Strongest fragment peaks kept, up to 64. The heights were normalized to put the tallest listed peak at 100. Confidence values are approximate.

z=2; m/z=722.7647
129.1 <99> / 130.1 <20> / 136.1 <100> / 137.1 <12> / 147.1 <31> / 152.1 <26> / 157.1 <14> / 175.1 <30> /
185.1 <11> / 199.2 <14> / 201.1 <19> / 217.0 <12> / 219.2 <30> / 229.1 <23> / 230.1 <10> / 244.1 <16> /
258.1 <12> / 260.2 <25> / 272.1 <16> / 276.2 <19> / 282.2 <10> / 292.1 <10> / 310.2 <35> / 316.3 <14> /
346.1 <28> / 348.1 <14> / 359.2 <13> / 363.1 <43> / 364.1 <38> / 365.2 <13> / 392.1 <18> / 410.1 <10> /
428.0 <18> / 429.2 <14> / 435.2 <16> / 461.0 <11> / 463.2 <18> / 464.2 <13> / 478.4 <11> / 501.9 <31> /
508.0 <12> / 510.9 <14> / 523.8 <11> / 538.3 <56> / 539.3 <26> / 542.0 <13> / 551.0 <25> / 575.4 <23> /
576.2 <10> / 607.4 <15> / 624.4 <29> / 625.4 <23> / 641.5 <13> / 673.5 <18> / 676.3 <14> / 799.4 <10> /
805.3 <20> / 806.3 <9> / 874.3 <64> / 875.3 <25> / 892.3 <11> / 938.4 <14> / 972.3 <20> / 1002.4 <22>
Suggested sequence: VFKS[Phospho]ES[Phospho]EDGMR
Assignment confidence: confident, 99%
Competing matches: n/a
Mods: phosphorylation on S4 and phosphorylation on S6 | Formula: C53H87N15O26P2S | Monoisotopic mass: 1443.5143 Da | Mass error: +0.4 ppm | Share of listed intensity explained: 16% | Bond coverage: 4 of 10 | Taxon: Mus musculus | Precursor neutral mass: 1443.515 Da
Matched peaks:
175.1,y1 +R
363.1,y3 +GM
478.4,y4 +D
607.4,y5 +E
157.1,y1-H2O
676.3,y6-H3PO4
805.3,y7-H3PO4
972.3,y8-H3PO4
229.1,b2-H2O
219.2,a2
806.3,y7-H3PO4+i

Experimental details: Sample organism: Mus musculus. Acquisition was done on Orbitrap Fusion Lumos. Fragments were measured at unit resolution, so match them within 0.5 m/z.